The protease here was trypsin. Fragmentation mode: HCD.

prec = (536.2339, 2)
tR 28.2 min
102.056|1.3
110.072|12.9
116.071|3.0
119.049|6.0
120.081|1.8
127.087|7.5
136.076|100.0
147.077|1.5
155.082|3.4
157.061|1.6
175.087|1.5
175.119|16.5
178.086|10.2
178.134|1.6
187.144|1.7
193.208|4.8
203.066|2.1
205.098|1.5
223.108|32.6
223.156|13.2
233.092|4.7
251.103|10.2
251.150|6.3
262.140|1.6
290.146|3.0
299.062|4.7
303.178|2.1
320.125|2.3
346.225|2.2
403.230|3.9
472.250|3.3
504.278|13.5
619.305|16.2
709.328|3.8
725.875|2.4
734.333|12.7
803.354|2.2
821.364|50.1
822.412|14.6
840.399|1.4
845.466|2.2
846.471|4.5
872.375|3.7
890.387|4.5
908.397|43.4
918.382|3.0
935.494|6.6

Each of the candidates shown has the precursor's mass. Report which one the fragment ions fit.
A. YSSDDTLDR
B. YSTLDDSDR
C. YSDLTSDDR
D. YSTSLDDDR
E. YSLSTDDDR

A, namely YSSDDTLDR. Matched b and y ions stand at 9 for A, 5 for B, 5 for C, 5 for D and 5 for E.

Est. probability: 99%
Identified fragments:
ion	m/z
Imm-Y	136.076
y1	175.119
internal SD	203.066
a2	223.108
b2-H2O	233.092
b2	251.103
y2	290.146
b3-H2O	320.125
y3	403.230
y4	504.278
y5	619.305
y6	734.333
y7-H2O	803.354
y7	821.364
y8-H2O	890.387
y8	908.397